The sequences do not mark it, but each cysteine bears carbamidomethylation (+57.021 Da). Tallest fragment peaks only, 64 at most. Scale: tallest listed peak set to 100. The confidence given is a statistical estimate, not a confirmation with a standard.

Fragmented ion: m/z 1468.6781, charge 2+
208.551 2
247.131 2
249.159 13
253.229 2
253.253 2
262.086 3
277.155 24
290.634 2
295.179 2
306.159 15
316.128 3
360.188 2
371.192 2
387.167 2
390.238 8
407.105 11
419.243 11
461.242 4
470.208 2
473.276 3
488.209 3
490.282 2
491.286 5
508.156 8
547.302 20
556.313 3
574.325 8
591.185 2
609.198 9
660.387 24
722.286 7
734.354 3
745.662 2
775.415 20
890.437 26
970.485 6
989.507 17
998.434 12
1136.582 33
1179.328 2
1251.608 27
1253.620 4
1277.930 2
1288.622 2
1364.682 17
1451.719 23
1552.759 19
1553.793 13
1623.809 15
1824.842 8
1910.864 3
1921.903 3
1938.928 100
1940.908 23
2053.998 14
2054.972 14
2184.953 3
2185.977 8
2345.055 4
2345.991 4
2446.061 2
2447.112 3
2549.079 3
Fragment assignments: 306.159 = y2, 419.243 = y3, 490.282 = y4, 547.302 = y5, 660.387 = y6, 775.415 = y7, 890.437 = y8, 989.507 = y9, 1136.582 = y10, 1251.608 = y11, 1364.682 = y12, 1451.719 = y13, 1552.759 = y14, 1623.809 = y15, 1938.928 = y17, 2345.055 = y20, 2446.061 = y21, 277.155 = b2, 390.238 = b3, 491.286 = b4, 998.434 = b8, 2447.112 = b21, 1921.903 = y17-NH3, 473.276 = b4-H2O, 574.325 = b5-H2O, 734.354 = b6-H2O, 249.159 = a2, 262.086 = int(TC), 316.128 = int(P(+15.99)W(+15.99)), 387.167 = int(P(+15.99)W(+15.99)A), 407.105 = int(CMD), 508.156 = int(TCMD)
Proposed peptides:
- YIITTCMDP(+15.99)W(+15.99)ATSIDFVDDLGAIMR	99%
Modifications: oxidation on P9 and oxidation on W10 | Elemental formula: C129H198N30O42S3 | Calculated mass: 2935.3442 Da | Precursor mass error: -0.9 ppm | Cleavages seen: 19 of 24 | Source protein: Uncharacterized protein (NEMVEDRAFT_v1g208016, A7S7J3) | Location: 657-681 | Taxon: Nematostella vectensis | Observed mass: 2935.342 Da | Order taken from the database: Y1-I2, C6-D8, P9-W10, M24-R25

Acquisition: Sample source (organism): Nematostella vectensis. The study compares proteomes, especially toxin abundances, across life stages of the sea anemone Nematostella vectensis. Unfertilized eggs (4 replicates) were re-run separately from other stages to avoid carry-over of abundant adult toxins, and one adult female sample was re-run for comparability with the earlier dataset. Proteins were digested with trypsin. Measured on Q Exactive. Note that fragments of known charge are reported as if singly charged.